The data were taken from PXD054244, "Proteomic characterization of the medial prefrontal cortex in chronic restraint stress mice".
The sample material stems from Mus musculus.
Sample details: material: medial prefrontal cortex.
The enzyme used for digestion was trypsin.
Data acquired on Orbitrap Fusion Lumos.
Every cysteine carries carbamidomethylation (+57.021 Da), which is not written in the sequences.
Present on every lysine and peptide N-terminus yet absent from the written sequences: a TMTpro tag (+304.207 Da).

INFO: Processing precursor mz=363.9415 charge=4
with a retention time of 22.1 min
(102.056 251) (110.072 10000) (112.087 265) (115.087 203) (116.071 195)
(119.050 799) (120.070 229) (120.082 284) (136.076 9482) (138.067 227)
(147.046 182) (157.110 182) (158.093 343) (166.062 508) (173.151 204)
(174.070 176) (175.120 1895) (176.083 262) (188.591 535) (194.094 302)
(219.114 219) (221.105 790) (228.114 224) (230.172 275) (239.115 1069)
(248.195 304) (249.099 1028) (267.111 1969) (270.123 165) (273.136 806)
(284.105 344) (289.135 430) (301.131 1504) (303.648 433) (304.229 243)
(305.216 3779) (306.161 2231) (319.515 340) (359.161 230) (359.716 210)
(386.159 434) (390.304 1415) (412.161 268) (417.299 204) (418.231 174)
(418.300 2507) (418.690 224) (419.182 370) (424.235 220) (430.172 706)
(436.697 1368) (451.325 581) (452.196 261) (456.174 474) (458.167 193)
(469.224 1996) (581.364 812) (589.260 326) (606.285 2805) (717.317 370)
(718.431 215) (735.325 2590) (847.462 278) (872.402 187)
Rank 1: LYHEHYMR
Confidence: very high, 99%
Modified residues: only the fixed ones
Elemental formula: C60[13C]7H98N16[15N]2O16S
Calculated monoisotopic mass: 1451.7304 Da
Error: +4.4 ppm
Intensity explained: 84%
Backbone bonds with an ion: 7 of 7
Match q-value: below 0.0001
From protein: LHFPL tetraspan subfamily member 4 protein (Lhfpl4, Q5U4E0)
Protein positions: 10-17
Precursor neutral mass: 1451.737 Da
Residues whose order the peaks leave open: none
Matched peaks: y(1) 175.120; y(2) 306.161; y(3) 469.224; y(4) 606.285; y(4)++ 303.648; y(5) 735.325; y(6)++ 436.697; b(1) 418.300; b(2) 581.364; b(3) 718.431; b(3)++ 359.716; b(4) 847.462; b(4)++ 424.235; y(1)-H2O 157.110; y(1)-NH3 158.093; y(2)-NH3 289.135; y(3)-NH3 452.196; y(4)-NH3 589.260; y(5)-H2O 717.317; y(5)-H2O++ 359.161; a(1) 390.304; int. HE-CO 239.115; int. HE-H2O 249.099; int. HE 267.111; int. YH-CO 273.136; int. YH 301.131; int. YHE-H2O 412.161; int. YHE 430.172; E immonium 102.056; H immonium 110.072; R-NH3 immonium 112.087; Y immonium 136.076; tag ion 305.216